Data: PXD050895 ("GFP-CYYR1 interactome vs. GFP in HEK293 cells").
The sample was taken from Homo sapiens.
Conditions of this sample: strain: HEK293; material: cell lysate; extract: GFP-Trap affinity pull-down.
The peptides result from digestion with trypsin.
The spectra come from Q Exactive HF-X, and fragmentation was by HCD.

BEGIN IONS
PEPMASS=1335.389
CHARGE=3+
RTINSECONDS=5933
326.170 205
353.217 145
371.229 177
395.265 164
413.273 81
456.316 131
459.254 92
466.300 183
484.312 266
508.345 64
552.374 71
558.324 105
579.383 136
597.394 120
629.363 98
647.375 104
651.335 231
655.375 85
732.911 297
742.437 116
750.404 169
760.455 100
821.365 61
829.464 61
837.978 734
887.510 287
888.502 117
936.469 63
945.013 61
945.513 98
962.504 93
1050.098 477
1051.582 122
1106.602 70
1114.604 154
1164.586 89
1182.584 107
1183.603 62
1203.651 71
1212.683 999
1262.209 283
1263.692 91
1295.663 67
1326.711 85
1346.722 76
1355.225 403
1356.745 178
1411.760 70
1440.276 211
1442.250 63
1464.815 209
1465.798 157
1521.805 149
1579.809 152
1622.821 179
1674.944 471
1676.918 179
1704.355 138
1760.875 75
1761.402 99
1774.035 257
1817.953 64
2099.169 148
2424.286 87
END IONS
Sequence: LASVLLYSDYGIGEVPVEPLDVPLPSTIRPASPVAGSPK
Est. probability: 99%
Modifications: none
Calculated monoisotopic mass: 4003.1558 Da
Intensity explained: 79%
Backbone bonds with an ion: 20 of 38
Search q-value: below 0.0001
From protein: Bifunctional coenzyme A synthase (COASY, Q13057)
Protein positions: 147-185
Species: Homo sapiens
Interpreted peaks: 459.254 = y5; 558.324 = y6 +V; 655.375 = y7 +P; 1464.815 = y15; 732.911 = y15 2+; 1674.944 = y17 +PL; 837.978 = y17 2+; 1774.035 = y18 +V; 887.510 = y18 2+; 945.013 = y19 2+ +D; 2099.169 = y21 +PL; 1050.098 = y21 2+; 1114.604 = y22 2+ +E; 1212.683 = y24 2+ +PV; 1262.209 = y25 2+ +V; 1326.711 = y26 2+ +E; 1355.225 = y27 2+ +G; 1411.760 = y28 2+ +I; 1440.276 = y29 2+ +G; 1521.805 = y30 2+ +Y; 1622.821 = y32 2+ +SD; 1704.355 = y33 2+ +Y; 371.229 = b4; 484.312 = b5 +L; 597.394 = b6 +L; 760.455 = b7 +Y; 962.504 = b9 +SD; 1182.584 = b11 +YG; 1295.663 = b12 +I; 1263.692 = y13-NH3; 829.464 = y17-NH3 2+; 1203.651 = y24-H2O 2+; 1346.722 = y27-NH3 2+; 353.217 = b4-H2O; 466.300 = b5-H2O; 579.383 = b6-H2O; 742.437 = b7-H2O; 1164.586 = b11-H2O; 456.316 = a5; 326.170 = internal EVP; 413.273 = internal SVLL; 651.335 = internal PVEPLD; 945.513 = y19 2+ 13C